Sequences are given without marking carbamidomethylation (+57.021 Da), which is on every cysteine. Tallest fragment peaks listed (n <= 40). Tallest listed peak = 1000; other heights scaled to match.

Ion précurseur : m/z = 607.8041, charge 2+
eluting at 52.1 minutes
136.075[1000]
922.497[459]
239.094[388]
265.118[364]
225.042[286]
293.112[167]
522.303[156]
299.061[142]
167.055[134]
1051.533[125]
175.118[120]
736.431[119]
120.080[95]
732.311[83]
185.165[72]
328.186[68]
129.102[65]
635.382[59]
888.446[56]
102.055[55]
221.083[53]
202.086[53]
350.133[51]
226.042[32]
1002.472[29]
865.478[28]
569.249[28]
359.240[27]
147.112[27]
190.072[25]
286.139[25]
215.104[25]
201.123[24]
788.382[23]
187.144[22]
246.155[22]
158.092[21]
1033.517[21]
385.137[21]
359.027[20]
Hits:
1) YQ[Deamidated]GETIYLAR	very strong, 99%
PTMs: deamidation on Q2; Chemical formula: C55H83N13O18; Cleavages seen: 9 of 9
Peak labels: 102.06 (Imm-E) | 136.08 (Imm-Y) | 158.09 (y1-NH3) | 175.12 (y1) | 246.16 (y2) | 265.12 (a2) | 293.11 (b2) | 350.13 (b3) | 359.24 (y3) | 522.30 (y4) | 635.38 (y5) | 736.43 (y6) | 865.48 (y7) | 922.50 (y8) | 1033.52 (y9-H2O) | 1051.53 (y9)

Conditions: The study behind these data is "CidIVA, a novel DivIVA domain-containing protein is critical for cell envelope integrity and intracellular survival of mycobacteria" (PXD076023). Experimental condition: organism: Mycobacterium smegmatis; material: cell lysate immunoprecipitate; treatment: anti-FLAG pull-down; time: 12 h growth. Digest: trypsin. Spectra from orbitrap, fragmentation method HCD.